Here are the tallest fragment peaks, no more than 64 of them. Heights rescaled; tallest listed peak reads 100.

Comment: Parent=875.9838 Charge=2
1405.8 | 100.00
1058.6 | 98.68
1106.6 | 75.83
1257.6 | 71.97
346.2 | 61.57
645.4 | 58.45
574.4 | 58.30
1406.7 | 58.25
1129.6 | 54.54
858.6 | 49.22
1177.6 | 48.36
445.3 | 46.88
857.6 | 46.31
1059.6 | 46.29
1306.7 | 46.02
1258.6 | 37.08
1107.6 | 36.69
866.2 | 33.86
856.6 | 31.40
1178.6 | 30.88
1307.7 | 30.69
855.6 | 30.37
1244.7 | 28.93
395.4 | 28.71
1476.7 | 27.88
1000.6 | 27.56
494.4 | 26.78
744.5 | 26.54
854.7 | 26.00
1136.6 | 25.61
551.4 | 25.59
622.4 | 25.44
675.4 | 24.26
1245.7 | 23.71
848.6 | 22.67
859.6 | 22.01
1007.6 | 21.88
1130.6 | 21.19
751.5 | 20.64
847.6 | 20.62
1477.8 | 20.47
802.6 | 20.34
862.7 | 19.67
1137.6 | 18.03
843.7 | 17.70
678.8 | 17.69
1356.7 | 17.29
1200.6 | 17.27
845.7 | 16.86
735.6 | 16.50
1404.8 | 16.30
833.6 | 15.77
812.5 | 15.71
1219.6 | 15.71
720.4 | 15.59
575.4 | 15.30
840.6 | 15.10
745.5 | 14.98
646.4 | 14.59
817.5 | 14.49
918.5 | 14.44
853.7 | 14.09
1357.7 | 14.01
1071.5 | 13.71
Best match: [+26.0157]-VGVIVGAEQQVAEVAQK
Certainty: 90%
Precursor error: -5.4 ppm; Matched intensity: 61%; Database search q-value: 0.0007; Order taken from the database: V1-V3, Q16-K17
Fragment ions: y3 +AQK = 346.2, y4 +V = 445.3, y5 +E = 574.4, y6 +A = 645.4, y7 +V = 744.5, y9 +QQ = 1000.6, y10 +E = 1129.6, y11 +A = 1200.6, y12 +G = 1257.6, y13 +V = 1356.7, y13++ = 678.8, y14++ +I = 735.6, b4 = 395.4, b5 +V = 494.4, b6 +G = 551.4, b7 +A = 622.4, b8 +E = 751.5, b10 +QQ = 1007.6, b11 +V = 1106.6, b12 +A = 1177.6, b13 +E = 1306.7, b14 +V = 1405.8, b15 +A = 1476.7, y5 M+1 = 575.4, y6 M+1 = 646.4, y7 M+1 = 745.5, b11 M+1 = 1107.6, y10 M+1 = 1130.6, b12 M+1 = 1178.6, y12 M+1 = 1258.6, b13 M+1 = 1307.7, y13 M+1 = 1357.7, b14 M+1 = 1406.7, b15 M+1 = 1477.8

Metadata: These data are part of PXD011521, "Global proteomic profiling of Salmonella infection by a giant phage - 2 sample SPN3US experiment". Peptides were produced with trypsin as the protease. Acquired on LTQ Orbitrap Velos. Fragment m/z values are accurate only to about 0.5.